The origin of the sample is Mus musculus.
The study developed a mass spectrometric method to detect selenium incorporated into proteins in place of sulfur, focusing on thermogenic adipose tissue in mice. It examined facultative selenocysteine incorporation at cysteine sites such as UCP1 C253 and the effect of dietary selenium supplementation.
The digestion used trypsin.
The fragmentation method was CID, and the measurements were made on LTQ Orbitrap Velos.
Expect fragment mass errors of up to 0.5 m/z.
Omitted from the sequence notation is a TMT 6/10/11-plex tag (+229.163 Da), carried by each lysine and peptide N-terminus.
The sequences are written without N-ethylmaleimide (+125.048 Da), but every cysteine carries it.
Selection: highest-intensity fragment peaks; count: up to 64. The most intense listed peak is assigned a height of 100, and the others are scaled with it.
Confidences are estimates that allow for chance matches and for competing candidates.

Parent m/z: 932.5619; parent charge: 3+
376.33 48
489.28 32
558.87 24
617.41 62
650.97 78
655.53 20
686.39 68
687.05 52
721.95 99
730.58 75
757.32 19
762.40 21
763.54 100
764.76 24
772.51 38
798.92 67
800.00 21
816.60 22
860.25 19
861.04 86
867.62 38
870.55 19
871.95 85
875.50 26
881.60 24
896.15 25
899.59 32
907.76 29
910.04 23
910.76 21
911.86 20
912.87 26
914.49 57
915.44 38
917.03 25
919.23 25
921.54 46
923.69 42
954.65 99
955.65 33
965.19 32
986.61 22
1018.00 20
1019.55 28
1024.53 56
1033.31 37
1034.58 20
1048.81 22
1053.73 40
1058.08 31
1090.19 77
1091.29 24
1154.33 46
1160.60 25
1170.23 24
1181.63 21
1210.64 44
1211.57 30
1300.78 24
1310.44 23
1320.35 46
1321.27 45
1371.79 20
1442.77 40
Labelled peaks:
  376.33 y1 +K
  489.28 y2 +L
  617.41 y3 +Q
  730.58 y4 +L
  867.62 y5 +H
  954.65 y6 +S
  1053.73 y7 +V
  1181.63 y8 +Q
  558.87 b6^2+
  1300.78 b8 +LA
  650.97 b8^2+
  1371.79 b9 +A
  686.39 b9^2+
  721.95 b10^2+ +A
  772.51 b11^2+ +T
  871.95 b13^2+ +AQ
  921.54 b14^2+ +V
  965.19 b15^2+ +S
  1090.19 b17^2+ +HL
  1154.33 b18^2+ +Q
  1210.64 b19^2+ +L
  896.15 y15-H2O^2+
  955.65 y6 iso1
Proposed sequence: AKVTEELAAATAQVSHLQLK (prob. 0.99)
Modifications: only the fixed ones | Molecular formula: C116[13C]12H218N29[15N]3O36 | Share of listed intensity explained: 46% | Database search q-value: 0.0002 | Species: Mus musculus | Observed mass: 2794.664 Da | Order not fixed by the main ion series: A1-E6, L7-A8